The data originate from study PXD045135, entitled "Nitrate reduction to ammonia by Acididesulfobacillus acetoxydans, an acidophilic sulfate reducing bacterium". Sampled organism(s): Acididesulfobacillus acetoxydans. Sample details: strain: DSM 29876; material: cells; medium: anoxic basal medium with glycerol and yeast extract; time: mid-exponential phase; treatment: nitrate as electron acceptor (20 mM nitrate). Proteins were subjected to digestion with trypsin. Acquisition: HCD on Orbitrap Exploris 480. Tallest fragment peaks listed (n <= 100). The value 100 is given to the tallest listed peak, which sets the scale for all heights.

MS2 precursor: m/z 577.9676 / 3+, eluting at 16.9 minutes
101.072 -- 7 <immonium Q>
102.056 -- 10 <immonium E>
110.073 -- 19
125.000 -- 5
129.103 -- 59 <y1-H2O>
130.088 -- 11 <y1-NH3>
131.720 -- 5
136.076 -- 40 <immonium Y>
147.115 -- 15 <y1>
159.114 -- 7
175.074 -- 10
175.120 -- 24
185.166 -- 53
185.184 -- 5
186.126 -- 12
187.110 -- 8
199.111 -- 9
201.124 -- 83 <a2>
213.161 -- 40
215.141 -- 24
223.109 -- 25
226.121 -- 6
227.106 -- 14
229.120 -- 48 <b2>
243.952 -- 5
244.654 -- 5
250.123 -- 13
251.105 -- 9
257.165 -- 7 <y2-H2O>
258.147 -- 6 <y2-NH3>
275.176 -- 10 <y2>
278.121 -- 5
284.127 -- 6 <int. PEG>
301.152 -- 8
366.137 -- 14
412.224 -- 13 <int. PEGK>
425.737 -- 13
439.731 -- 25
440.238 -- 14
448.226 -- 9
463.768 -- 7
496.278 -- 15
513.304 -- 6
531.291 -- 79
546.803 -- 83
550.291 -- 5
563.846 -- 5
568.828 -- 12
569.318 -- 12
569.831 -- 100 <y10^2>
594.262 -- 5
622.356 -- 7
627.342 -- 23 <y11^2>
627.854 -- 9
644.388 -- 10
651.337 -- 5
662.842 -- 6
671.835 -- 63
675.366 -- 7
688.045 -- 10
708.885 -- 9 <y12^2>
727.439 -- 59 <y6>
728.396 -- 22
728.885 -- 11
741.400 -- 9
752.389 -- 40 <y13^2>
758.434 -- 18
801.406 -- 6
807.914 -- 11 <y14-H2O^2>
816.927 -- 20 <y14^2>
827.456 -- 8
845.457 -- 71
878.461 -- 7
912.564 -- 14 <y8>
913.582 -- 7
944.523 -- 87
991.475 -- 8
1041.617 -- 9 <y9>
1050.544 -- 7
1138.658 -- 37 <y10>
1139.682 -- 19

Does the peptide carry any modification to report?
No reportable modification.

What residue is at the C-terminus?
Lysine [K].

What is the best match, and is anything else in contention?
VESYDPEGKPLLEQK (confidence 0.99)
Another precursor seems to contribute: VIVSNIPGTTR, 2+, precursor 578.84. Ions: y1 175.120, b2 213.161, b5 513.304, y5 531.291, y8 845.457, y9 944.523